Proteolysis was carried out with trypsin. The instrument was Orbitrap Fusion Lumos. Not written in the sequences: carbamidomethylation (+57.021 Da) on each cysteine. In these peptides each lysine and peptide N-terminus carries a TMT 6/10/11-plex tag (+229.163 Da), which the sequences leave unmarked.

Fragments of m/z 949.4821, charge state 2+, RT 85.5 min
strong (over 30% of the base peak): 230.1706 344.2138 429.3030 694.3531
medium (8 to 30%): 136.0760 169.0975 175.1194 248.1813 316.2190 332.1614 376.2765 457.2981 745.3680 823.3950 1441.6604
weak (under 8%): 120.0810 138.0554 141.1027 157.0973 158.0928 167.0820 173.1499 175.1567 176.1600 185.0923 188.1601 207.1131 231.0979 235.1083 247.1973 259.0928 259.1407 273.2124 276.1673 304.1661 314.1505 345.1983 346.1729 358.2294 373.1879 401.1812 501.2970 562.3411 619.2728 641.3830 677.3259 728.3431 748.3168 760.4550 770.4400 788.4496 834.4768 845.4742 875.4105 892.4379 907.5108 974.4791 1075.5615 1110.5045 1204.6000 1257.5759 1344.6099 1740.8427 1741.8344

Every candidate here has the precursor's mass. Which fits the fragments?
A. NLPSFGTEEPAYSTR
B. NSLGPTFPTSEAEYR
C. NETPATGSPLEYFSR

Selected: A, NLPSFGTEEPAYSTR.

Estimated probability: 99%
Ion assignments: 344.2138 is b1 | 230.1706 is cleaved tag | 694.3531 is y6 | 429.3030 is a2 | 457.2981 is b2 | 316.2190 is a1 | 175.1194 is y1 | 1441.6604 is y13 | 136.0760 is imm. Y | 823.3950 is y7 | 169.0975 is internal PA | 332.1614 is internal PSF | 677.3259 is y6-NH3 | 1110.5045 is y10 | 641.3830 is b4 | 141.1027 is internal PA-CO | 120.0810 is imm. F | 1344.6099 is y12 | 158.0928 is y1-NH3 | 346.1729 is y3-NH3 | 1257.5759 is y11 | 314.1505 is internal PSF-H2O | 185.0923 is internal PS | 1204.6000 is b9 | 167.0820 is internal PS-H2O | 619.2728 is internal PSFGTE | 259.1407 is y2-NH3 | 845.4742 is b6 | 788.4496 is b5 | 1075.5615 is b8 | 760.4550 is a5 | 276.1673 is y2 | 259.0928 is internal EE | 770.4400 is b5-H2O | 235.1083 is internal SF | 207.1131 is internal SF-CO | 157.0973 is internal PS-CO | 231.0979 is internal TE